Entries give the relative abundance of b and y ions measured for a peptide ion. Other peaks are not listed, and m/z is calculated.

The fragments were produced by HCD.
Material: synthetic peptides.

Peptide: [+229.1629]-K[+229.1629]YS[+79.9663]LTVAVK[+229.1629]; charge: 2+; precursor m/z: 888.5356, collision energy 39
376.276 100 y1
475.344 37 y2
546.381 40 y3
587.428 61 b1
645.450 20 y4
746.497 12 y5
750.491 20 b2
859.581 11 y6

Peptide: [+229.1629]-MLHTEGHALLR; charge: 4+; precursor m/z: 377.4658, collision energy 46
175.119 58 y1
288.203 24 y2
305.195 3 y5(2+)
306.180 11 b3(2+)
333.706 8 y6(2+)
356.704 5 b4(2+)
361.211 100 b1
398.227 13 y7(2+)
401.287 18 y3
472.324 26 y4
474.295 61 b2
611.354 5 b3
666.405 5 y6

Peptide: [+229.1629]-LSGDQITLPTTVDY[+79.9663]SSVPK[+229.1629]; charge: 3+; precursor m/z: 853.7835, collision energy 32
343.254 2 b1
376.276 10 y1
473.328 100 y2
572.397 9 y3
602.335 6 b4
659.429 7 y4
730.393 11 b5
746.461 9 y5
751.871 5 y11(2+)
843.477 7 b6
944.525 16 b7
989.491 5 y6
1057.609 37 b8
1104.518 8 y7
1203.586 3 y8
1255.710 2 b10
1455.826 2 b12
1502.734 3 y11

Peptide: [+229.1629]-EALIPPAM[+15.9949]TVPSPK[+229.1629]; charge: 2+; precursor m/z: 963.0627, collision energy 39
359.213 16 b1
376.276 6 y1
430.250 49 b2
473.328 42 y2
543.334 100 b3
560.361 4 y3
635.357 7 y10(2+)
656.418 46 b4
657.413 67 y4
756.482 7 y5
857.529 2 y6
1269.707 2 y10

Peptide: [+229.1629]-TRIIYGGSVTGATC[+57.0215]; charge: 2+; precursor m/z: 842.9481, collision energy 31
179.048 58 y1
280.096 95 y2
331.218 2 b1
351.133 9 y3
408.155 8 y4
487.319 3 b2
495.800 2 b7(2+)
509.202 18 y5
539.316 12 b8(2+)
588.851 21 b9(2+)
600.403 3 b3
608.271 2 y6
639.374 35 b10(2+)
667.885 70 b11(2+)
703.404 100 b12(2+)
713.487 10 b4
753.927 74 b13(2+)
809.346 2 y9
876.550 8 b5
933.572 3 b6
972.409 3 y10
990.593 3 b7
1077.625 6 b8
1176.694 13 b9
1277.741 9 b10
1334.763 6 b11
1405.800 11 b12
1506.848 2 b13

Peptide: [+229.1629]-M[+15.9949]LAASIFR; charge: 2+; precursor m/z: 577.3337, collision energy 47
175.119 100 y1
322.187 14 y2
377.206 9 b1
435.271 9 y3
490.290 7 b2
522.303 8 y4
561.327 6 b3
593.341 10 y5
632.364 6 b4
664.378 23 y6
719.396 9 b5
777.462 16 y7
832.480 2 b6

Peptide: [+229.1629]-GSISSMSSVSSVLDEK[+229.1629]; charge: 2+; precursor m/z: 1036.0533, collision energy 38
287.192 17 b1
374.224 37 b2
376.276 49 y1
487.308 35 b3
505.318 100 y2
574.340 22 b4
620.345 25 y3
661.372 33 b5
733.429 31 y4
792.412 22 b6
832.498 10 y5
879.444 15 b7
919.530 16 y6
966.476 25 b8
1006.562 25 y7
1065.545 25 b9
1152.577 16 b10
1239.609 15 b11
1279.694 17 y10
1338.677 11 b12
1451.761 11 b13
1566.788 15 b14

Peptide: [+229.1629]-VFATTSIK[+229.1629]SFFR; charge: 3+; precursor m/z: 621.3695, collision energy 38
175.119 81 y1
322.187 8 y2
329.239 76 b1
457.276 9 y5(2+)
469.256 7 y3
476.307 24 b2
513.819 6 y6(2+)
547.344 27 b3
556.288 15 y4
557.335 8 y7(2+)
607.858 11 y8(2+)
648.392 18 b4
653.910 37 b8(2+)
658.382 16 y9(2+)
693.901 30 y10(2+)
697.426 44 b9(2+)
749.440 14 b5
767.435 100 y11(2+)
770.961 24 b10(2+)
836.472 12 b6
844.495 29 b11(2+)
913.546 10 y5
1113.662 6 y7
1214.709 7 y8